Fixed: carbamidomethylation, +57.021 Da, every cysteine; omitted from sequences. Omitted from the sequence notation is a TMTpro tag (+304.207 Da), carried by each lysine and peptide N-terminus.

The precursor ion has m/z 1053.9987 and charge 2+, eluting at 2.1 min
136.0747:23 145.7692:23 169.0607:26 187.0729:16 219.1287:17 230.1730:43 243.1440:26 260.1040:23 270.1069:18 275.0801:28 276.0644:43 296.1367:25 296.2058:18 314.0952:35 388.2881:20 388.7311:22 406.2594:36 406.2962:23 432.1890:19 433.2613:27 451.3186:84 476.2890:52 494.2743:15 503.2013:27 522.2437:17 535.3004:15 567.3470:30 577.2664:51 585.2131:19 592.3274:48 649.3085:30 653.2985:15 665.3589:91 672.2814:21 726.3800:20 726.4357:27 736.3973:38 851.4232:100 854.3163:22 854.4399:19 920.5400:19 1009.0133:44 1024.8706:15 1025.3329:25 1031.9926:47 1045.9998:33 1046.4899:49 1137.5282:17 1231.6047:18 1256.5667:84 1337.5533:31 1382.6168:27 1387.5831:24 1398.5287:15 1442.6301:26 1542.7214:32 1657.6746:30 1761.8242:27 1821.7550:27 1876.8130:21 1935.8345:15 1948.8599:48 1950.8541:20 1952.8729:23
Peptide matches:
* TCVADESAENCDK (0.99)
Modifications: only the fixed ones
Molecular formula: C72[13C]14H141N19[15N]4O33S2
Error: -1.2 ppm
Intensity explained: 24%
Bonds covered: 6 of 12
From protein: Albumin (ALB, P02768)
Species: Homo sapiens
Assignments: b1 at 406.2594, y1 at 451.3186, b3 at 665.3589, y3 at 726.3800, b4 at 736.3973, b5 at 851.4232, y8 at 1256.5667, y10 at 1442.6301

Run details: Biological source: Homo sapiens. Digestion protease: trypsin. Instrument used: Orbitrap Astral. Fragmentation used: HCD.